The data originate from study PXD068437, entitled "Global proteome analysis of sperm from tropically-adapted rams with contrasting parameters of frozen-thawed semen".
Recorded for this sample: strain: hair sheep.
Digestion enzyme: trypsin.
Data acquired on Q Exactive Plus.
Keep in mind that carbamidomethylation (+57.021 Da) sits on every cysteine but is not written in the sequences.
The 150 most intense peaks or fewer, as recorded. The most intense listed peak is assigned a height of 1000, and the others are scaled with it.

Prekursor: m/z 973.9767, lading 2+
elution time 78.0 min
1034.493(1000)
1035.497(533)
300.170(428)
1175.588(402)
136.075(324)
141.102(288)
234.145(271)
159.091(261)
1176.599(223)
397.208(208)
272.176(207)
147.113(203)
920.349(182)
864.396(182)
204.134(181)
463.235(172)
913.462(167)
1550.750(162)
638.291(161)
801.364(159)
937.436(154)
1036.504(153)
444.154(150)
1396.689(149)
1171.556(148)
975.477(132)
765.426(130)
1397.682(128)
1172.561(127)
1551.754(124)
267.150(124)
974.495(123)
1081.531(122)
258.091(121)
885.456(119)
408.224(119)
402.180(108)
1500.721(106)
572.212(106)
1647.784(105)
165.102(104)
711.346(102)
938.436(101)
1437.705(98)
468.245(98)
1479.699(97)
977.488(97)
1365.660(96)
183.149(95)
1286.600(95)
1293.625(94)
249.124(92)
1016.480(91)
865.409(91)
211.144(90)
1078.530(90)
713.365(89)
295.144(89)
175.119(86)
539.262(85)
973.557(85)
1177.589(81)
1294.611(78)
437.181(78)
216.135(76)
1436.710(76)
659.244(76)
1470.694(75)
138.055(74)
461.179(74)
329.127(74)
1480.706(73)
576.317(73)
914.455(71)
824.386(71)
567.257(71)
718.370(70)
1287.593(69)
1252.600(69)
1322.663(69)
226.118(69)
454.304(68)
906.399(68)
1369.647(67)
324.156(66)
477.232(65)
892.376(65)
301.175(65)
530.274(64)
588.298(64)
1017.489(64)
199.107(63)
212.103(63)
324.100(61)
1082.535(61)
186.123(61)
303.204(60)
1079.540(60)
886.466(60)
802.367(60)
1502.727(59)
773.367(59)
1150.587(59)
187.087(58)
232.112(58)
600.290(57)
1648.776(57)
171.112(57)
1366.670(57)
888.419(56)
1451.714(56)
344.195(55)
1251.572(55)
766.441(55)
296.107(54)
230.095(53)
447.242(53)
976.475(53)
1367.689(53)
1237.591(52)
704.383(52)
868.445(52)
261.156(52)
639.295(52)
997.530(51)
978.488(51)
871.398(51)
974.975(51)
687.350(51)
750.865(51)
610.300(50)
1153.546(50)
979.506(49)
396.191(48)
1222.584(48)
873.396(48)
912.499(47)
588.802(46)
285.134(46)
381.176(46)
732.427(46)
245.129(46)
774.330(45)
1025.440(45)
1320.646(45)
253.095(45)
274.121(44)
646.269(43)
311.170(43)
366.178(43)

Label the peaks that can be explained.
147.113 y1; 234.145 y2; 397.208 y3; 468.245 y4; 711.346 y6; 937.436 y8; 1034.493 y9; 1171.556 y10; 1286.600 y11; 1500.721 y13; 750.865 y13^2; 1647.784 y14; 824.386 y14^2; 300.170 b2; 447.242 b3; 913.462 b7; 1293.625 b11; 1479.699 b12; 1550.750 b13; 216.135 y2-18; 1016.480 y9-18; 1153.546 y10-18; 530.274 b4-18; 272.176 a2; 885.456 a7; 1451.714 a12; 324.156 int PPE; 366.178 int LDH; 381.176 int PPEG; 477.232 int FTLD; 567.257 int PPEGW; 638.291 int PPEGWA; 136.075 Y immonium; 159.091 W immonium; 301.175 b2 M+1; 639.295 int PPEGWA M+1; 886.466 a7 M+1; 938.436 y8 M+1; 1017.489 y9-18 M+1; 1035.497 y9 M+1; 1036.504 y9 M+2; 1172.561 y10 M+1; 1287.593 y11 M+1; 1480.706 b12 M+1; 1551.754 b13 M+1; 1648.776 y14 M+1

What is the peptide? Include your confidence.
#1 LWFTLDHPPEGWAYSK (prob. 99%)

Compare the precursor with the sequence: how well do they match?
The calculated m/z equals 973.9754; accordingly, the error equals +1.3 ppm.